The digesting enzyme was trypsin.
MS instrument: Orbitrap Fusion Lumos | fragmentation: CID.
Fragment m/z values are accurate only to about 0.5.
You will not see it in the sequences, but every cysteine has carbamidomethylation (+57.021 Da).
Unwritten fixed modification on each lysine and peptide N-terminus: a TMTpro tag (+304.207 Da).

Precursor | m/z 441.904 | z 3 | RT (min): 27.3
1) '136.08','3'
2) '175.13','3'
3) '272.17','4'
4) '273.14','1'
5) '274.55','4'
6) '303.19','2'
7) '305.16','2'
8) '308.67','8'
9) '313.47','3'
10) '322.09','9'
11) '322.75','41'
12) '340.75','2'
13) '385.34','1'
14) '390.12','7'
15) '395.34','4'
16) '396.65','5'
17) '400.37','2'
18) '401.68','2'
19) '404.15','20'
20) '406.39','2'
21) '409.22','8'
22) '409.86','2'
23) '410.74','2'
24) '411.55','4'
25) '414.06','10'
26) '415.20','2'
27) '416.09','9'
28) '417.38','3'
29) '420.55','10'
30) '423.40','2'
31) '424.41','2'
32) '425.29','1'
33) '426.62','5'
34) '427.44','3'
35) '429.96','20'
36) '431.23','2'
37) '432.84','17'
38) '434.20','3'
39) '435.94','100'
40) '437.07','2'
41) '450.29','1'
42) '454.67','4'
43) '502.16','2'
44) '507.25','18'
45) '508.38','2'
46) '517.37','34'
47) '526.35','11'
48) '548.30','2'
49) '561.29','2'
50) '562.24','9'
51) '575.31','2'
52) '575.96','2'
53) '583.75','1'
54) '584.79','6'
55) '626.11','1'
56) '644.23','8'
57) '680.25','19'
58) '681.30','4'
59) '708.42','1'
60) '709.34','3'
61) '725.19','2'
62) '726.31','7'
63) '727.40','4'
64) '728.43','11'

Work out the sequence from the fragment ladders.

Precursor m/z 441.904, charge 3+, neutral mass 1322.690 Da.

y ladder, starting at 19.018 for water plus a proton, read from the C-terminus:
y1 175.13: +156.11 = R
y2 303.19: +128.06 = Q
y3 416.09: +112.90 = L/I
y4 517.37: +101.28 = T
y5 680.25: +162.88 = Y
From the last y ion up to MH+: 643.45 = a gap, not read here

The b ions, taken from the N-terminus, build up from a proton (1.007):
b2 507.25: +506.24 = a gap that fits A + M, or D + S, or T + T, after taking off the terminal +304.21 (order open)
b3 644.23: +136.98 = H

The steps fix {506.24}HYTLQR, where a mass stands for residues that they leave open. Mass does not tell L from I, so L stands for either.

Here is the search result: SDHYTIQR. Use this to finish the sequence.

- [TMTpro]-SD: calculated 506.266, observed 506.24
Whole peptide: calculated 1322.690 Da, measured 1322.690.

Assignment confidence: 0.99
Ion assignments: 136.08 = imm Y, 175.13 = y1, 303.19 = y2, 322.75 = b3 2+, 340.75 = y5 2+, 404.15 = b4 2+, 409.22 = y6 2+, 416.09 = y3, 435.94 = p-H2O 3+, 454.67 = b5 2+, 507.25 = b2, 508.38 = b2 isotope, 517.37 = y4, 575.31 = b7 2+, 644.23 = b3, 680.25 = y5, 681.30 = y5 isotope